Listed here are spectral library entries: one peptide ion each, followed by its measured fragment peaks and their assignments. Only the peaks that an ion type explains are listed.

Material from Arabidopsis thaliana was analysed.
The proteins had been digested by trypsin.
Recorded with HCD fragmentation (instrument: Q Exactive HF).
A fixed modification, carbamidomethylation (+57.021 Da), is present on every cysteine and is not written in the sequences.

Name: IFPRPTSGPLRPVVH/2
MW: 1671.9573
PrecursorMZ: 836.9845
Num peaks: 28
120.080 186 imm. F
155.080 57 int(GP)
156.077 847 y1
169.133 172 int(PV-CO)
197.128 77 int(PV)
233.165 468 a2
237.135 581 y2-H2O
254.160 381 int(PR)
255.145 290 y2
261.159 195 b2
451.267 371 y4
514.317 390 b4
580.333 196 y11^2
611.857 655 b11^2
651.871 57 b12-NH3^2
698.396 387 y13-NH3^2
706.911 452 y13^2
709.915 89 b13^2
759.451 228 b14^2
828.475 396 precursor-NH3^2
856.469 85 b8
961.548 68 y9
1066.602 76 b10
1159.655 999 y11
1205.682 332 b11-NH3
1395.780 202 y13-NH3
1396.775 212 y13-NH3 iso1
1500.858 91 b14-NH3
Confidence in the match: 99%

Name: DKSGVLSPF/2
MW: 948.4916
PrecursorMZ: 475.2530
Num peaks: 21
120.081 310 imm. F
129.103 110 int(GV-CO)
157.097 78 int(GV)
166.087 52 y1
185.093 89 int(SP)
201.123 68 int(LS)
226.119 68 b2-H2O
244.129 135 b2
245.129 24 y2-H2O
263.139 999 y2
313.151 79 b3-H2O
331.162 99 b3
350.173 92 y3
357.212 48 int(SGVL)
459.256 20 a5
487.253 76 b5
572.344 21 a6
582.327 29 b6-H2O
600.337 26 b6
669.358 36 b7-H2O
687.366 30 b7
Confidence in the match: 99%

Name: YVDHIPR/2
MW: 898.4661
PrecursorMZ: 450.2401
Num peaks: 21
136.076 999 imm. Y
158.093 58 y1-NH3
175.120 274 y1
223.156 27 int(HI-CO)
225.098 40 int(DH-CO)
235.144 463 a2
251.152 37 int(HI)
253.093 180 int(DH)
255.146 51 y2-NH3
261.661 304 y4^2
272.172 440 y2
319.176 145 y5^2
352.161 43 int(VDH)
359.705 33 y6-H2O^2
366.179 52 int(DHI)
368.709 47 y6^2
385.253 203 y3
515.226 33 b4
522.315 455 y4
637.343 311 y5
736.408 42 y6
Confidence in the match: 99%

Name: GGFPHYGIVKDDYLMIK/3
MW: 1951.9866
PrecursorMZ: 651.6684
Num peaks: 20
120.081 999 imm. F
129.102 522 y1-H2O
130.086 240 y1-NH3
136.076 236 imm. Y
147.113 271 y1
260.197 159 y2
391.238 117 y3
394.126 93 int(DDY)
496.231 46 b5
507.209 99 int(DDYL)
513.264 43 y8^2
568.289 96 int(PHYGI)
667.373 111 y5
716.320 59 b7
782.418 45 y6
801.406 53 a8
829.404 47 b8
897.440 104 y7
928.482 79 b9
1025.524 96 y8
Confidence in the match: 99%

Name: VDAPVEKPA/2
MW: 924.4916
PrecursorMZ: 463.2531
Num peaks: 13
169.097 262 y2-H2O
187.108 741 y2
215.103 999 b2
258.146 262 a3
286.140 56 b3
315.204 173 y3
320.687 677 y6^2
326.171 440 int(PVE)
397.210 90 int(APVE)
444.249 96 y4
454.266 290 int(PVEK)
543.317 188 y5
640.370 54 y6
Confidence in the match: 99%